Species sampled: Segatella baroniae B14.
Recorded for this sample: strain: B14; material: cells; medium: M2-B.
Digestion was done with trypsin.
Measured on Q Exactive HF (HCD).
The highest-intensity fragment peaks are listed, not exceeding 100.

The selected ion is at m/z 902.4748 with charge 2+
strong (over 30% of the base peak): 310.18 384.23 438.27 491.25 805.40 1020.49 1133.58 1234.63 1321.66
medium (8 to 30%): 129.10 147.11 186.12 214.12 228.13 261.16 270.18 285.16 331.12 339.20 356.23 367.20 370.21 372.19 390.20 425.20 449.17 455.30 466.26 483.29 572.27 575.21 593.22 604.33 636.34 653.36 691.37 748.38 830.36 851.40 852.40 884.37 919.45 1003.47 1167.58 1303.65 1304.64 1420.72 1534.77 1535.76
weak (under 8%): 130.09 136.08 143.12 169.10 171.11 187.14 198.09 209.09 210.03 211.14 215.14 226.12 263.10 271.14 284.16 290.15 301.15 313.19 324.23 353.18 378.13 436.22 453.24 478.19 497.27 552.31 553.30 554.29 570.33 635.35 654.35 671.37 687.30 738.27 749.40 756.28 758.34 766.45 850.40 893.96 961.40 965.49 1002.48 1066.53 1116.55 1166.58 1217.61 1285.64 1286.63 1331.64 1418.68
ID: VGINVSTITNGGSLTENK
How sure: 0.99
Not ruled out: none
Calculated mass: 1802.9374 Da
Precursor error: -1.3 ppm
Bond coverage: 15 of 17
Source protein: Outer membrane protein beta-barrel domain-containing protein (PBR_2627, D8DYY2)
Protein positions: 32-49
Organism: Segatella baroniae
Observed mass: 1802.935 Da
Fragment matches: y1 (147.11); y2 (261.16); y3 (390.20); y4 (491.25); y5 (604.33); y6 (691.37); y7 (748.38); y8 (805.40); y9 (919.45); y10 (1020.49); y11 (1133.58); y12 (1234.63); y13 (1321.66); y14 (1420.72); y15 (1534.77); b3 (270.18); b4 (384.23); b5 (483.29); b6 (570.33); b7 (671.37); y1-NH3 (130.09); y3-H2O (372.19); y10-H2O (1002.48); y10-NH3 (1003.47); y11-NH3 (1116.55); y12-NH3 (1217.61); y13-H2O (1303.65); y13-NH3 (1304.64); b4-NH3 (367.20); b5-NH3 (466.26); b6-H2O (552.31); b6-NH3 (553.30); b7-H2O (653.36); b8-H2O (766.45); a2 (129.10); a4 (356.23); a5 (455.30); prec-NH3 2+ (893.96); int(GI-CO) (143.12); int(GI) (171.11); int(NV-CO) (186.12); int(TI-CO) (187.14); int(NV) (214.12); int(TI) (215.14); int(IN) (228.13); int(GIN) (285.16); int(NVS) (301.15); y15 iso1 (1535.76)